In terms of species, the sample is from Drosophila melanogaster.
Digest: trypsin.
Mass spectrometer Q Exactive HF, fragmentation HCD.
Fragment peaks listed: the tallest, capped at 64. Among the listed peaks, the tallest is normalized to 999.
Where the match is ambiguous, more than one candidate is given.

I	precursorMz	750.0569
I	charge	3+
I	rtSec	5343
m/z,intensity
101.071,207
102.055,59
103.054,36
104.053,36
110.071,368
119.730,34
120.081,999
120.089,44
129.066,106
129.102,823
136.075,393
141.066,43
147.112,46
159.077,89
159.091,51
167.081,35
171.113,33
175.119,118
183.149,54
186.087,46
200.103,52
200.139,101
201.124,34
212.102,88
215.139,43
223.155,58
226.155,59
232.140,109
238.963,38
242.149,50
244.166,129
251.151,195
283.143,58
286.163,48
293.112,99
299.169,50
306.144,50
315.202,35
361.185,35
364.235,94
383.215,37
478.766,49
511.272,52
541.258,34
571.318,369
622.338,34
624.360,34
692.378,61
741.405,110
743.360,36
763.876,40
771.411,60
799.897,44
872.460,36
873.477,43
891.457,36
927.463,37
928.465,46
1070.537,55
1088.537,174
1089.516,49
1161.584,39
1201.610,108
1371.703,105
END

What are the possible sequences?
TGFAQMIQGLLSETFLQAHR [99%]

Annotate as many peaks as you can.
y1+ at 175.12; y3+ at 383.22; y4+ at 511.27; y5+ at 624.36; y6+ at 771.41; y7+ at 872.46; y9+ at 1088.54; y10+ at 1201.61; b2+ at 159.08; b3+ at 306.14; y9-H2O+ at 1070.54; y13-H2O++ at 741.41; b2-H2O+ at 141.07; IQG internal at 299.17; imm. Q at 101.07; imm. E at 102.06; imm. M at 104.05; imm. H at 110.07; imm. F at 120.08

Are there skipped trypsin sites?
Count: 0.

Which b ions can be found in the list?
b2 and b3.

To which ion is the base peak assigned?
The identity of the m/z 120.081 peak is imm. F: the immonium ion of phenylalanine.